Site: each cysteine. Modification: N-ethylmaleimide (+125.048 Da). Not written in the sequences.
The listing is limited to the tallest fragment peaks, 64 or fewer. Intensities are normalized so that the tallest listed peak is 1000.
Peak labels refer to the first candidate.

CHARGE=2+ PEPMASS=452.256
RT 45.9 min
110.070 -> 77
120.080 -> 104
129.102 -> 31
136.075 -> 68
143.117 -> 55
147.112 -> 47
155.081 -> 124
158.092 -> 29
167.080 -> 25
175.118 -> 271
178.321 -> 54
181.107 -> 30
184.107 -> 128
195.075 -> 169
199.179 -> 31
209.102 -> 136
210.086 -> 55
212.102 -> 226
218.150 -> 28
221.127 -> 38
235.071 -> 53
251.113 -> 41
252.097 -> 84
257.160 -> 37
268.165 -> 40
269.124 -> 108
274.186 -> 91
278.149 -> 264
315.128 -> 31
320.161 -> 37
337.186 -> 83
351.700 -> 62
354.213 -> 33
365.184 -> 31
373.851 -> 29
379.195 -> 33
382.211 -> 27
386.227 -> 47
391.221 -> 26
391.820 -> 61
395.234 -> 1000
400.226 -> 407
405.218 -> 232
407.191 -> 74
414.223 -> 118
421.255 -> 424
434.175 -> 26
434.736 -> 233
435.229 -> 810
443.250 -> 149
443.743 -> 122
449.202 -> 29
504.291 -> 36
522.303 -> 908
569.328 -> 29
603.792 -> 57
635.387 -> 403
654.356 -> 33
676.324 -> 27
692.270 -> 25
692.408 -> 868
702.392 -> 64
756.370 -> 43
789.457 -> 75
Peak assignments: y(1) = 175.12 | y(2) = 274.19 | y(3) = 421.26 | y(4) = 522.30 | y(5) = 635.39 | y(6) = 692.41 | y(7) = 789.46 | y(7)^2 = 395.23 | b(2) = 212.10 | b(3) = 269.12 | b(4) = 382.21 | y(1)-17 = 158.09 | y(2)-17 = 257.16 | y(4)-18 = 504.29 | y(7)-18^2 = 386.23 | b(2)-17 = 195.08 | b(3)-18 = 251.11 | b(3)-17 = 252.10 | b(4)-17 = 365.18 | a(2) = 184.11 | a(4) = 354.21 | precursor-18^2 = 443.25 | precursor-17^2 = 443.74 | int(PG) = 155.08 | int(PGI) = 268.17 | immonium F = 120.08
Sequences that fit:
1. NPGITFVR (confidence 99%)
Calculated monoisotopic mass: 902.4974 Da
Cleavages seen: 7 of 7
Neutral mass: 902.497 Da
Order taken from the database: none

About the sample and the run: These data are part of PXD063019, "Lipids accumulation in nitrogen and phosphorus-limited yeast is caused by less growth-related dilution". Species in the dataset: Yarrowia lipolytica and Rhodotorula toruloides. Conditions of this sample: strain: IFO0880; material: cells; method: label-free data-dependent acquisition, Orbitrap Fusion Lumos. The protease used was trypsin. Note that fragmentation was by HCD.